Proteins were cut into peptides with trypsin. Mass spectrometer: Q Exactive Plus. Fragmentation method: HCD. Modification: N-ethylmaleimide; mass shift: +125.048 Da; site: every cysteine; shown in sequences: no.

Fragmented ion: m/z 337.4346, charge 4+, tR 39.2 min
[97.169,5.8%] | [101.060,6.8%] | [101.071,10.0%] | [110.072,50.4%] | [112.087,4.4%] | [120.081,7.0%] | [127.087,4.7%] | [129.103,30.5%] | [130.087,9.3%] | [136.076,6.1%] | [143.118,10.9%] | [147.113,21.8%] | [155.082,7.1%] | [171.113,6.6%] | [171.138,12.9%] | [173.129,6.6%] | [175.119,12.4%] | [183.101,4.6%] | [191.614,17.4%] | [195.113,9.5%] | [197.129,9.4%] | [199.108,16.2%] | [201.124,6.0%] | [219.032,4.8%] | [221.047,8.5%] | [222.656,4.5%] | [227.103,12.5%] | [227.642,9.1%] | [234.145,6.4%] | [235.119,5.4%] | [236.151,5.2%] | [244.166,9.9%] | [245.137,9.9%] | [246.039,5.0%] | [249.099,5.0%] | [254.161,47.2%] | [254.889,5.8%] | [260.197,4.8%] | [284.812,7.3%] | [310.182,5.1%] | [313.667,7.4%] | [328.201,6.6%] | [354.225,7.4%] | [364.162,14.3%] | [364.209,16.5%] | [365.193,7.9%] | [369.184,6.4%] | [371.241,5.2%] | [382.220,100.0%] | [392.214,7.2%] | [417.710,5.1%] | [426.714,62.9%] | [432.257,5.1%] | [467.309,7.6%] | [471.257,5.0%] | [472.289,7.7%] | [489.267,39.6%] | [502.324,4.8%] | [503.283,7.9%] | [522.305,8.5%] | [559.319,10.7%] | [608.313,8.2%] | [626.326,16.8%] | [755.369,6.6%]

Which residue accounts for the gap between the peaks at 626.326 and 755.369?
The distance between the peaks is 129.043, which fits the residue mass of glutamate (E), 129.043.

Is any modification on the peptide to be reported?
No, nothing to report.

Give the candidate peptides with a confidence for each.
RPQLPEHPGTSK
Est. probability: 99%
Not ruled out: none close

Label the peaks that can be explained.
101.071 is immonium Q; 110.072 is immonium H; 112.087 is immonium R-NH3; 127.087 is int. PG-CO; 129.103 is y1-H2O; 130.087 is y1-NH3; 147.113 is y1; 155.082 is int. PG; 183.101 is b3-NH3²⁺; 191.614 is b3²⁺; 199.108 is int. PE-CO; 227.103 is int. PE; 234.145 is y2; 235.119 is int. HP; 236.151 is b2-H2O; 245.137 is y5²⁺; 254.161 is b2; 284.812 is y8³⁺; 313.667 is y6²⁺; 354.225 is a3; 364.162 is int. PEH; 364.209 is b3-H2O; 365.193 is y10³⁺; 369.184 is y7-H2O²⁺; 382.220 is b3; 392.214 is y4; 417.710 is y8-H2O²⁺; 426.714 is y8²⁺; 471.257 is y5-H2O; 489.267 is y5; 608.313 is y6-H2O; 626.326 is y6; 755.369 is y7

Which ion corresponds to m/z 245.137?
m/z 245.137: y5²⁺, the last 5 residues (PGTSK), charge 2+.